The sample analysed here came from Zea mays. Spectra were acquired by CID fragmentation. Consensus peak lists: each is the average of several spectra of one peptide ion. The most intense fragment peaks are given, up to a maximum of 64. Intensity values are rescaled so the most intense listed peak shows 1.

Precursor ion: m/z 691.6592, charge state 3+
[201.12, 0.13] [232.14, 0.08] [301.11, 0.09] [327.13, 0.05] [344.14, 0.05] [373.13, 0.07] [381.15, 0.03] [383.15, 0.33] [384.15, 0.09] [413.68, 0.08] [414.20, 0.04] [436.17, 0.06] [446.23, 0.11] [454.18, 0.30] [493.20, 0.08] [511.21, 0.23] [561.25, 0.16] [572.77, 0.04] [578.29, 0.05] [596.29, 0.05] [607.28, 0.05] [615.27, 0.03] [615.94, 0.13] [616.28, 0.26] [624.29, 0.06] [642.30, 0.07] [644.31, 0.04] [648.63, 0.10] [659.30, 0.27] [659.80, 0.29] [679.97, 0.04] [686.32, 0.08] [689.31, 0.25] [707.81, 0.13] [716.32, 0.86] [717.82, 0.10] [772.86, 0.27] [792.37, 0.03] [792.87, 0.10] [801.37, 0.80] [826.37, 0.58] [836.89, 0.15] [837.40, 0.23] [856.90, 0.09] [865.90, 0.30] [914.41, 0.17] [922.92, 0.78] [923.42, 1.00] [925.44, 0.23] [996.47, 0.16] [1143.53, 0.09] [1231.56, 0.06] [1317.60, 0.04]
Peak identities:
- y(2) +GR, 232.14
- y(4) +VD, 446.23
- y(5) +D, 561.25
- y(6) +Q, 689.31
- y(7) +H, 826.37
- y(7)²⁺, 413.68
- y(8) +V, 925.44
- y(9) +A, 996.47
- y(10) +F, 1143.53
- y(12) +SS, 1317.60
- y(12)²⁺, 659.30
- y(13)²⁺ +N, 716.32
- y(14)²⁺ +I, 772.86
- y(15)²⁺ +G, 801.37
- y(16)²⁺ +A, 836.89
- y(18)²⁺ +N(+0.98)G, 922.92
- y(19)³⁺ +V, 648.63
- b(3) +EVN(+0.98), 344.14
- b(7), 642.30
- y(13)-NH3²⁺, 707.81
- y(15)-H2O²⁺, 792.37
- y(15)-NH3²⁺, 792.87
- y(17)-NH3²⁺, 856.90
- y(18)-NH3²⁺, 914.41
- b(4)-H2O, 383.15
- b(5)-H2O, 454.18
- b(6)-H2O, 511.21
- b(7)-H2O, 624.29
- a(2), 201.12
- internal N(+0.98)GAG, 301.11
- internal HQD, 381.15
- internal NSSF, 436.17
- b(4)-H2O+i, 384.15
- y(12)²⁺+i, 659.80
- y(16)²⁺+i, 837.40
- y(18)²⁺+i, 923.42
Matches: {"EVN(+0.98)GAGINSSFAVHQDVDGR": "99%"}
Bond coverage: 16 of 19